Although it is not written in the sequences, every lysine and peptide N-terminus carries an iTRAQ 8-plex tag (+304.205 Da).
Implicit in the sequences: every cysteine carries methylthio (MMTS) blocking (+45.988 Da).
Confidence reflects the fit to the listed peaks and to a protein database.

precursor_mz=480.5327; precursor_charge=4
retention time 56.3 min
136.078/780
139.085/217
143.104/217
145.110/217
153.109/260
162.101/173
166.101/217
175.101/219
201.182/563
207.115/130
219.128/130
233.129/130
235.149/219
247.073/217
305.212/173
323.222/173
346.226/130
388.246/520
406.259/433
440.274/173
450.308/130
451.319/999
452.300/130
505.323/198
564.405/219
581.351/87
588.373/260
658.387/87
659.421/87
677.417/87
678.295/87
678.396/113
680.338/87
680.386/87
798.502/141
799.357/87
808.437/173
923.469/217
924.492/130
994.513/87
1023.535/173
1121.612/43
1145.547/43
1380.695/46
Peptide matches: {"TVTAMDVVYALK": 0.99}
Monoisotopic mass: 1918.1059 Da; Error: -2.2 ppm; Intensity explained: 39%; Protein: Histone H4 (H4C1, P62805); Protein positions: 81-92; Protein's organism: Homo sapiens; Measured neutral mass: 1918.102 Da; Stretches of unproven order: T3-A4, M5-D6, Y9-A10
What each peak is: 136.078 Imm-Y, 305.212 intact tag, 406.259 b1, 451.319 y1, 505.323 b2, 564.405 y2, 588.373 b3-H2O, 677.417 b4, 798.502 y4, 923.469 b6, 1121.612 b8

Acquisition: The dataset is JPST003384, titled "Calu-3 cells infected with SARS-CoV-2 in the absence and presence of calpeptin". Source organism: Homo sapiens. Conditions of this sample: strain: Calu-3; material: cells. The proteins were cleaved with trypsin. Spectra from TripleTOF 5600.